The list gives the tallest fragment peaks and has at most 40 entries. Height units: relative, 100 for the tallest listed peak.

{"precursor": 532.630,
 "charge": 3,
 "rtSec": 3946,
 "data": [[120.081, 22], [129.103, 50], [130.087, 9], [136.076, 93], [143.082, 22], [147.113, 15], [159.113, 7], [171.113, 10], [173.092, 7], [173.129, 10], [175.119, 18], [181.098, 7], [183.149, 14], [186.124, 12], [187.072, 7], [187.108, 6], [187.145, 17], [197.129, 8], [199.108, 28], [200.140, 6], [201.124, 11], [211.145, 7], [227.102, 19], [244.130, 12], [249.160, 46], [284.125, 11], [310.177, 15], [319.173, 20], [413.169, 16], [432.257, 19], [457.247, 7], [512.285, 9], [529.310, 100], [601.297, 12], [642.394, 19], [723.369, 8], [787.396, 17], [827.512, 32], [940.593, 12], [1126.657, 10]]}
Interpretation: AATPEGELGKLPLGSR (confident, 99%)
Modifications: none
Elemental formula: C69H118N20O23
Monoisotopic mass: 1594.8679 Da
Explained intensity: 39%
Taxon: Proteus mirabilis
Observed mass: 1594.868 Da
Identified fragments:
143.082 b2
175.119 y1
244.130 b3
284.125 int PEG
319.173 y3
413.169 int PEGE
432.257 y4
512.285 y5-NH3
529.310 y5
642.394 y6
827.512 y8
940.593 y9
1126.657 y11

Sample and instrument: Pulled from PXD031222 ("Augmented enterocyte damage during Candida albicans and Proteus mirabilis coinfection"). The study covers Candida albicans and Proteus mirabilis HI4320. Experimental condition: strain: HI4320; medium: KBM cell culture medium; treatment: none (unconditioned medium); time: 5 h. Proteolysis was carried out with trypsin. The instrument was Q Exactive HF.